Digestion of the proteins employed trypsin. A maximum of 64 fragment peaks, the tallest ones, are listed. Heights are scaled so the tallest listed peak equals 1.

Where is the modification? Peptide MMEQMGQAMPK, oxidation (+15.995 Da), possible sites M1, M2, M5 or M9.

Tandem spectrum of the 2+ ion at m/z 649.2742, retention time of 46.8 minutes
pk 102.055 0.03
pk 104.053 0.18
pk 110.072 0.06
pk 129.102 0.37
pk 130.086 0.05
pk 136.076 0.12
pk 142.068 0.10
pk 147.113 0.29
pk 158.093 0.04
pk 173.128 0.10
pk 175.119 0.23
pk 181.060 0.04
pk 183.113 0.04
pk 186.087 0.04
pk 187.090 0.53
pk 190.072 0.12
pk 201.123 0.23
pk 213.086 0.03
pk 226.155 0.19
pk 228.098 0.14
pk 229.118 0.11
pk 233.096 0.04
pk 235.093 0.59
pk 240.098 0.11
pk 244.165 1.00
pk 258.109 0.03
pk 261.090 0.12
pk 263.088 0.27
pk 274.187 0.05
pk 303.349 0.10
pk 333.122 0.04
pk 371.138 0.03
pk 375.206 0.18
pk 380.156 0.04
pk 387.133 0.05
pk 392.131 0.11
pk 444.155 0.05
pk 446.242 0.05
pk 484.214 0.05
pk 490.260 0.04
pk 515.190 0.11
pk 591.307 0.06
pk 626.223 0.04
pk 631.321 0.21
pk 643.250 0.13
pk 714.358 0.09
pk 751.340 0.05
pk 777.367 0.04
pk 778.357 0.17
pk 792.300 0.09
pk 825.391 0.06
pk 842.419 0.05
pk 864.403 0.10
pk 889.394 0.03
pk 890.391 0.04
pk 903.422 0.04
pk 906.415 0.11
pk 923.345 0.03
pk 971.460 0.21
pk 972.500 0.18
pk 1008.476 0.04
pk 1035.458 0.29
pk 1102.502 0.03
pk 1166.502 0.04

The modified site is M5, giving MMEQM(ox)GQAMPK. Supporting ion data: b2 at 263.088, y7 at 778.357 and y9 at 1035.458. Fit: M5, not M2. Looking at b2 at 263.088, y7 at 778.357 and y9 at 1035.458, the match is with M5, not with M1. It is M5, and not M9, that fits y3 at 375.206, y4 at 446.242 and y6 at 631.321.

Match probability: 99%
Labelled peaks: 102.06 (Imm-E) | 104.05 (Imm-M) | 129.10 (y1-H2O) | 130.09 (y1-NH3) | 147.11 (y1) | 158.09 (int(GQ-CO)) | 186.09 (int(GQ)) | 226.16 (y2-H2O) | 233.10 (int(ME-CO)) | 235.09 (a2) | 240.10 (int(EQ-H2O)) | 244.17 (y2) | 258.11 (int(EQ)) | 261.09 (int(ME)) | 263.09 (b2) | 333.12 (int(QM(ox)G)) | 375.21 (y3) | 392.13 (b3) | 446.24 (y4) | 631.32 (y6) | 714.36 (y7-CH4SO) | 778.36 (y7) | 842.42 (y8-CH4SO) | 889.39 (y8-NH3) | 906.42 (y8) | 923.35 (b8) | 971.46 (y9-CH4SO) | 1035.46 (y9) | 1102.50 (y10-CH4SO) | 1166.50 (y10)